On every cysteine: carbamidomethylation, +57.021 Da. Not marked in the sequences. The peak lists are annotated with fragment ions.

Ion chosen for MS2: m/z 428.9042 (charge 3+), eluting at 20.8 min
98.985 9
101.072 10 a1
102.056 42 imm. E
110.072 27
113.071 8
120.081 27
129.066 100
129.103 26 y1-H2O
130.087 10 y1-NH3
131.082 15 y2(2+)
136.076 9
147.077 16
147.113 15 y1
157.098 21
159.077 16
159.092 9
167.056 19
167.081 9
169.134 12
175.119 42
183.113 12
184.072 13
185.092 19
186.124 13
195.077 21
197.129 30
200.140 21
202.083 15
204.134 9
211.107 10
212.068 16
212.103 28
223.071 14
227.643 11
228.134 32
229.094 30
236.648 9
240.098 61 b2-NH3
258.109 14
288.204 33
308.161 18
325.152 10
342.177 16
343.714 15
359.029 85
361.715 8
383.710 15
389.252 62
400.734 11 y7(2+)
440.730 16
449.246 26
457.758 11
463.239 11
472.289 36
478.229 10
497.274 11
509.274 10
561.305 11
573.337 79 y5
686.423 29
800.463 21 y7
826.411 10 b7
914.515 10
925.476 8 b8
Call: QQVELNNVVNK
Conf.: 0.95
Other possibilities: nothing close
Elemental formula: C54H93N17O19; Precursor error: +5.8 ppm; Bonds covered: 6 of 10; Protein match: Ribosome-binding protein 1 (HERILL_LOCUS15774, A0A7R8V5X1); Position in protein: 652-662; Neutral mass: 1283.691 Da; Residues whose order the peaks leave open: Q1-E4, L5-N6

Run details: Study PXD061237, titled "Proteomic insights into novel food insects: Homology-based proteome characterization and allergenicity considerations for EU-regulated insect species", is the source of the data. Sample details: material: dried whole insect powder. The proteins had been digested by trypsin. Tandem mass spectra were obtained on Q Exactive HF.